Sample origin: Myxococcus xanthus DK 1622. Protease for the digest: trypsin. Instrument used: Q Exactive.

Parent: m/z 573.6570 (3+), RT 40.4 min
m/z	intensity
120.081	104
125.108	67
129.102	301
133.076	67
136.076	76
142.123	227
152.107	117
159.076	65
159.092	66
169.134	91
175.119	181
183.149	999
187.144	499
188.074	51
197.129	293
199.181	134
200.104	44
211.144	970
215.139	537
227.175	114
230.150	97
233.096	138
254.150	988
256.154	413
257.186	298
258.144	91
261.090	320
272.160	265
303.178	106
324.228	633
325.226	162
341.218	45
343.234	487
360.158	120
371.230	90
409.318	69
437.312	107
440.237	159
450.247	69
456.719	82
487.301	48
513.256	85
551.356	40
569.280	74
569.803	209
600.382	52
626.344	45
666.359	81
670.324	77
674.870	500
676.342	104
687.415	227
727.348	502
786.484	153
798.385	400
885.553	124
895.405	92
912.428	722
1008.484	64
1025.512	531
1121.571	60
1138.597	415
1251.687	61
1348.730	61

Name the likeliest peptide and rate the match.
LTGVPILLNAGTEHQR (confidence 0.99)

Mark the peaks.
* 175.119 = y1
* 303.178 = y2
* 440.237 = y3
* 569.280 = y4
* 670.324 = y5
* 727.348 = y6
* 798.385 = y7
* 912.428 = y8
* 456.719 = y8²⁺
* 1025.512 = y9
* 513.256 = y9²⁺
* 1138.597 = y10
* 569.803 = y10²⁺
* 1251.687 = y11
* 626.344 = y11²⁺
* 1348.730 = y12
* 674.870 = y12²⁺
* 215.139 = b2
* 272.160 = b3
* 371.230 = b4
* 895.405 = y8-NH3
* 1008.484 = y9-NH3
* 1121.571 = y10-NH3
* 666.359 = y12-NH3²⁺
* 197.129 = b2-H2O
* 254.150 = b3-H2O
* 187.144 = a2
* 343.234 = a4
* 159.076 = int(TG)
* 183.149 = int(PI-CO)
* 199.181 = int(IL-CO)
* 211.144 = int(PI)
* 227.175 = int(IL)
* 258.144 = int(TGV)
* 324.228 = int(PIL)
* 341.218 = int(LLN)
* 437.312 = int(PILL)
* 551.356 = int(PILLN)